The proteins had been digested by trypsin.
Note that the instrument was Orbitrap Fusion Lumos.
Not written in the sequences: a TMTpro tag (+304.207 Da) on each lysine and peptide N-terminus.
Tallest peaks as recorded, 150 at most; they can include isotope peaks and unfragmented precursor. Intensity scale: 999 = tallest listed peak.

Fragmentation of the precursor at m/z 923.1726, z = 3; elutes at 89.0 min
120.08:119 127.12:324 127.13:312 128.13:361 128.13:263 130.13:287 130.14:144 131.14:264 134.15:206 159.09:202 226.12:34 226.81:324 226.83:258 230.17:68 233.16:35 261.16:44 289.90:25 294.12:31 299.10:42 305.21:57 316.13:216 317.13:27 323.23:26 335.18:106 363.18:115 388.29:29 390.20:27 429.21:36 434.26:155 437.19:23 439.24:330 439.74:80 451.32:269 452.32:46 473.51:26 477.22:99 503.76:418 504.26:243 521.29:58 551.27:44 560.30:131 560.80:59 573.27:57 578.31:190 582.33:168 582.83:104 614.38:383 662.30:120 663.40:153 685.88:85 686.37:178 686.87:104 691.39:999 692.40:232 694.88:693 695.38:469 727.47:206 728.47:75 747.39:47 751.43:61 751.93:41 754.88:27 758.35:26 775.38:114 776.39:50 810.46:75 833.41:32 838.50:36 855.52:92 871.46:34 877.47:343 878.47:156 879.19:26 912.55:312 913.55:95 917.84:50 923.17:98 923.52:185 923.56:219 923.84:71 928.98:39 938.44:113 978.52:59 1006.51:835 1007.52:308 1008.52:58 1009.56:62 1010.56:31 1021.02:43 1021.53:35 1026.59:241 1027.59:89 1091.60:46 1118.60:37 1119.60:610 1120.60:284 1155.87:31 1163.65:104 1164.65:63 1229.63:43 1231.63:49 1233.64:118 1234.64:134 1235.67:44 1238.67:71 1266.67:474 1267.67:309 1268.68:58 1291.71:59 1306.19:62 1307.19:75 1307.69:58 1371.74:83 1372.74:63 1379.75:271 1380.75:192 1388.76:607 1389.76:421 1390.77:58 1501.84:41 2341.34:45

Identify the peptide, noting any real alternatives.
ESGIWELFIPGAHNGQLYK
Estimated probability: 0.99

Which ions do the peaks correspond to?
120.08 -> F immonium, 127.12 -> reporter, 127.13 -> reporter, 128.13 -> reporter, 128.13 -> reporter, 130.13 -> reporter, 130.14 -> reporter, 131.14 -> reporter, 134.15 -> reporter, 159.09 -> W immonium, 226.12 -> PGA internal, 233.16 -> LF-CO internal, 261.16 -> LF internal, 305.21 -> cleaved tag, 316.13 -> WE internal, 317.13 -> WE internal 13C, 363.18 -> PGAH internal, 390.20 -> ELF internal, 429.21 -> IWE internal, 434.26 -> b1, 437.19 -> HNGQ internal, 451.32 -> y1, 452.32 -> y1 13C, 477.22 -> PGAHN internal, 521.29 -> b2, 560.30 -> b3-H2O, 578.31 -> b3, 582.33 -> y7++, 582.83 -> y7++ 13C, 614.38 -> y2, 663.40 -> a4, 686.37 -> y10-NH3++, 686.87 -> y10-NH3++ 13C, 691.39 -> b4, 692.40 -> b4 13C, 694.88 -> y10++, 695.38 -> y10++ 13C, 727.47 -> y3, 728.47 -> y3 13C, 751.43 -> y11++, 751.93 -> y11++ 13C, 838.50 -> y4-NH3, 855.52 -> y4, 871.46 -> b13++, 877.47 -> b5, 878.47 -> b5 13C, 912.55 -> y5, 913.55 -> y5 13C, 923.17 -> p+++, 978.52 -> a6, 1006.51 -> b6, 1007.52 -> b6 13C, 1008.52 -> b6 13C2, 1009.56 -> y6-NH3, 1010.56 -> y6-NH3 13C, 1021.02 -> b16++, 1026.59 -> y6, 1027.59 -> y6 13C, 1091.60 -> a7, 1119.60 -> b7, 1120.60 -> b7 13C, 1163.65 -> y7, 1164.65 -> y7 13C, 1238.67 -> a8, 1266.67 -> b8, 1267.67 -> b8 13C, 1268.68 -> b8 13C2, 1291.71 -> y9, 1371.74 -> y10-NH3, 1372.74 -> y10-NH3 13C, 1379.75 -> b9, 1380.75 -> b9 13C, 1388.76 -> y10, 1389.76 -> y10 13C, 1390.77 -> y10 13C2, 1501.84 -> y11

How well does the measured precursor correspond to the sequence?
Compared with the calculated m/z (923.1736), the error amounts to -1.1 ppm.

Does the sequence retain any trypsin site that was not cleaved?
None were missed.

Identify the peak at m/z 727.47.
The ion y3 gives the peak at m/z 727.47; it corresponds to the last 3 residues (LYK), charge 1+.

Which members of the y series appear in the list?
y1, y2, y3, y4, y5, y6, y7, y9, y10 and y11.